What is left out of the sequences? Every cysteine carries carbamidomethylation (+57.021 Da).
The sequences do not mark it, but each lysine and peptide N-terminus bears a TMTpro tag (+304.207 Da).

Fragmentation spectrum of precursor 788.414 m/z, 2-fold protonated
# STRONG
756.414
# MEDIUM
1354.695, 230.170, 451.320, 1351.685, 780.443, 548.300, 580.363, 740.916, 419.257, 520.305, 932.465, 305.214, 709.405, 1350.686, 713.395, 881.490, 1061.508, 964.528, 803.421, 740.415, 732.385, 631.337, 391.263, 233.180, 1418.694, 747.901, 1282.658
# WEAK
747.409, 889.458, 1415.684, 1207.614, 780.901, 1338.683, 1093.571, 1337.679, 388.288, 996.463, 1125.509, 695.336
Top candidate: NEM[Oxidation]TAEEK
Estimated confidence: 99%
Calculated mass: 1574.8107 Da; Share of listed intensity explained: 65%; Backbone bonds with an ion: 7 of 7; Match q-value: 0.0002; Measured neutral mass: 1574.813 Da
Ion assignments:
mz,ion
305.21,tag ion
391.26,a1
419.26,b1
451.32,y1
520.31,a2
548.30,b2
580.36,y2
631.34,b3-CH4SO
695.34,b3
709.41,y3
732.39,b4-CH4SO
756.41,prec-CH4SO++
780.44,y4
803.42,b5-CH4SO
881.49,y5
932.47,b6-CH4SO
964.53,y6-CH4SO
996.46,b6
1061.51,b7-CH4SO
1093.57,y7-CH4SO
1125.51,b7

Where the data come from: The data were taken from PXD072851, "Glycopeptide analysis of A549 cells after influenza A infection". Host proteins cross-linked to influenza A haemagglutinin were knocked down by siRNA in A549 cells, and the effect on the host proteome and on haemagglutinin glycosylation after infection was measured. Full proteome and glycopeptide-enriched samples were TMT-labelled, pooled and pre-fractionated before LC-MS/MS; these runs are full-proteome fractions of one TMT set. Experimental condition: organism: Homo sapiens; influenza A virus; strain: A549; material: cells; fraction: F13. Enzymatic digestion was performed using trypsin. Fragmentation | HCD.